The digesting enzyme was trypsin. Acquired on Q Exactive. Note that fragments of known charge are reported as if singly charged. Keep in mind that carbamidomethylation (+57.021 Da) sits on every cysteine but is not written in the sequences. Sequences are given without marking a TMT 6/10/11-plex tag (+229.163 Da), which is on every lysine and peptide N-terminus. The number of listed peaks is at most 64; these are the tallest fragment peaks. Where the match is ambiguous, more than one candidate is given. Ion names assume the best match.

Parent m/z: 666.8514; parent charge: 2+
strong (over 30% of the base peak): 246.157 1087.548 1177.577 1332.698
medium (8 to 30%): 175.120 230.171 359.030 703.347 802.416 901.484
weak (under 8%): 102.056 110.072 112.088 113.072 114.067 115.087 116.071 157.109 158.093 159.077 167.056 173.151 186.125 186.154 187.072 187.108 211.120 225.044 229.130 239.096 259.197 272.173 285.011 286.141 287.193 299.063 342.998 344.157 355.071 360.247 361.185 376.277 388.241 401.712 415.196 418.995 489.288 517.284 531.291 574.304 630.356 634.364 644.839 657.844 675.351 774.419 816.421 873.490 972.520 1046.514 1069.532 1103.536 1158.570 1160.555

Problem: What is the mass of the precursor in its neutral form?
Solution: 1331.688 Da [(m/z − 1.00728) × 2].

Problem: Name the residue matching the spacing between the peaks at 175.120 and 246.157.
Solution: A residue mass of 71.037, that of alanine (A), matches the observed gap of 71.037.

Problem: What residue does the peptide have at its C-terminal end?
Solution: Arginine, i.e. R.

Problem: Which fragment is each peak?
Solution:
175.12  y1
246.16  y2
361.19  y3
531.29  y5
630.36  y6
816.42  y8
1046.51  y10
287.19  b1
388.24  b2
517.28  b3
574.30  b4
703.35  b5
802.42  b6
901.48  b7
972.52  b8
1087.55  b9
157.11  y1-H2O
158.09  y1-NH3
229.13  y2-NH3
344.16  y3-NH3
415.20  y4-NH3
1069.53  b9-H2O
259.20  a1
360.25  a2
489.29  a3
675.35  a5
774.42  a6
873.49  a7
657.84  parent-H2O^2
1332.70  parent
159.08  int(EG-CO)
187.07  int(EG)
286.14  int(GEV)
102.06  immonium E
112.09  immonium R-NH3
230.17  cleaved tag

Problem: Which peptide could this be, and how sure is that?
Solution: GTEGEVVADAR
Probability: 0.99

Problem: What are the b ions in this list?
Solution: b1, b2, b3, b4, b5, b6, b7, b8 and b9.

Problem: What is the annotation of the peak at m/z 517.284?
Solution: m/z 517.284 is identified as b3, representing the first 3 residues (GTE), charge 1+.

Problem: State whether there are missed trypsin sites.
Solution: No.

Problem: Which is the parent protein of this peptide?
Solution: Anthranilate phosphoribosyltransferase (trpD2, Q0KER4), residues 260 to 270 (not unique: other genes encoding it, 1).